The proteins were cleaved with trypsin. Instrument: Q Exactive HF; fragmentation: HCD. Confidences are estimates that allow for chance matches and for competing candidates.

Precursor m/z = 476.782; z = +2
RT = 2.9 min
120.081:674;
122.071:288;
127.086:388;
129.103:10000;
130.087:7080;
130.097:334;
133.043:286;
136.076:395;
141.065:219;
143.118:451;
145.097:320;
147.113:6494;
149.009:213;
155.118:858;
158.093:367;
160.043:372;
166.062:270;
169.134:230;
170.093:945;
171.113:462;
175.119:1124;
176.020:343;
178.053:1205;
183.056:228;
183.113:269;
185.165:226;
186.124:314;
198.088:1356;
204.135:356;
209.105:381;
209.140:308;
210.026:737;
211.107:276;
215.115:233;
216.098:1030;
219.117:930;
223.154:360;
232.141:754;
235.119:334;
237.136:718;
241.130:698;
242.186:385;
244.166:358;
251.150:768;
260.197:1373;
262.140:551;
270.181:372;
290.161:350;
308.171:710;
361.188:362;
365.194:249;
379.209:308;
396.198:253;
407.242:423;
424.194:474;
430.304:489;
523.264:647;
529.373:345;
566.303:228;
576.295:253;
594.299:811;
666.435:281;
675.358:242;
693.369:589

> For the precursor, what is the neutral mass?
951.549 Da, obtained as 2 × (m/z − 1.00728).

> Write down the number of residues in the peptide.
The peptide is 10 residues long.

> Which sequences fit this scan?
GGTAHVAVLK
Chance of being right: 99%

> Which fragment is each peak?
y1 (147.11), y2 (260.20), y4 (430.30), y5 (529.37), y6 (666.44), b3 (216.10), b5 (424.19), b6 (523.26), b7 (594.30), b8 (693.37), y1-H2O (129.10), y1-NH3 (130.09), y2-H2O (242.19), b3-H2O (198.09), b7-H2O (576.30), b8-H2O (675.36), a5 (396.20), a7 (566.30), int. VA-CO (143.12), int. VA (171.11), int. AH (209.11), int. HV-CO (209.14), int. HV (237.14), int. VAV (270.18), int. AHV (308.17), int. AHVA (379.21), int. HVAV (407.24)

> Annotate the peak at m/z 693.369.
The ion b8 gives the peak at m/z 693.369; it corresponds to the first 8 residues (GGTAHVAV), charge 1+.

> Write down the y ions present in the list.
y1, y2, y4, y5 and y6.

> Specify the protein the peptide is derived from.
Enoyl-[acyl-carrier-protein] reductase [NADH] (fabV_1, A0A3N6W9S0, Aeromonas caviae), residues 262 to 271 (not unique: other genes encoding it, 3).